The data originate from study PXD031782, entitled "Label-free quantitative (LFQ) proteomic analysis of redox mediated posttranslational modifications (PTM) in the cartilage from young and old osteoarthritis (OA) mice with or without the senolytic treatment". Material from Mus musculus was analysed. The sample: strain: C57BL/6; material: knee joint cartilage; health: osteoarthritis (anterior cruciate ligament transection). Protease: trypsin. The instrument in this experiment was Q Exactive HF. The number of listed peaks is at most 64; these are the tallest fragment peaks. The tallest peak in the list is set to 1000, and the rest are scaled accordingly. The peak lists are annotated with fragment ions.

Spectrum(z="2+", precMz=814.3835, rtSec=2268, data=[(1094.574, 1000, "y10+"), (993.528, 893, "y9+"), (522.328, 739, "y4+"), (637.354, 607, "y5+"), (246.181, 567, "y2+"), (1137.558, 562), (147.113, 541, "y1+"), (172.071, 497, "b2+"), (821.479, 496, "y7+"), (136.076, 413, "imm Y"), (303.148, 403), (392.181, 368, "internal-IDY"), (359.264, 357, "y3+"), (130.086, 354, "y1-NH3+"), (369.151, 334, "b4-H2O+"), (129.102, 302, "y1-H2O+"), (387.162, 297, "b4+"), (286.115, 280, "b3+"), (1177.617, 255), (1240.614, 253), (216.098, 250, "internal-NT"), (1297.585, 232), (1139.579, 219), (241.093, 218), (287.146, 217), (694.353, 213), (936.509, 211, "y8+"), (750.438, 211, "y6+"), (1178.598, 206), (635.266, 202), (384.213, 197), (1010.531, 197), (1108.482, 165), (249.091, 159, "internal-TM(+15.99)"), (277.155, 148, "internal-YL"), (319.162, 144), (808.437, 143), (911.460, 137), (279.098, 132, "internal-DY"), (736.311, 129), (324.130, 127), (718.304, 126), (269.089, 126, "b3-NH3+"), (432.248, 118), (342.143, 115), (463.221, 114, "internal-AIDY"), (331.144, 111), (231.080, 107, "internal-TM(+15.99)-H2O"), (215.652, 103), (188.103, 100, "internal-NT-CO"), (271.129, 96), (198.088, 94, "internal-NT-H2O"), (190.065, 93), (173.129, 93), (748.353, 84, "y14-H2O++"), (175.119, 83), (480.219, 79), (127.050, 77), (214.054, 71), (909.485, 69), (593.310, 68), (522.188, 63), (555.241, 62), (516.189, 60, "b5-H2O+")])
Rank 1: (+57.02)-GGNTM(+15.99)TGDAIDYLVK, leaning